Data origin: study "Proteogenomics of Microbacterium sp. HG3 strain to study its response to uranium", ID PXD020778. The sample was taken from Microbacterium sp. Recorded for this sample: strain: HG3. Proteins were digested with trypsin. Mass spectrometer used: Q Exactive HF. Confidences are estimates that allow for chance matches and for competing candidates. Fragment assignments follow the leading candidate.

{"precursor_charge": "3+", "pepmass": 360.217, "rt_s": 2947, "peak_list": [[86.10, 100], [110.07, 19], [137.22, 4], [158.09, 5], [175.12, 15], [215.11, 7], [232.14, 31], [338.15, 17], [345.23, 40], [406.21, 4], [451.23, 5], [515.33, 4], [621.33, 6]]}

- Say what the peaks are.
  175.12 y1 +R, 232.14 y2 +G, 345.23 y3 +L, 515.33 y5 +GL, 338.15 b3 +AEH, 451.23 b4 +L, 621.33 b6 +IG, 158.09 y1-NH3, 215.11 y2-NH3, 86.10 immonium L/I, 110.07 immonium H

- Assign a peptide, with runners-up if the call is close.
  AEHLIGLLGR (very strong)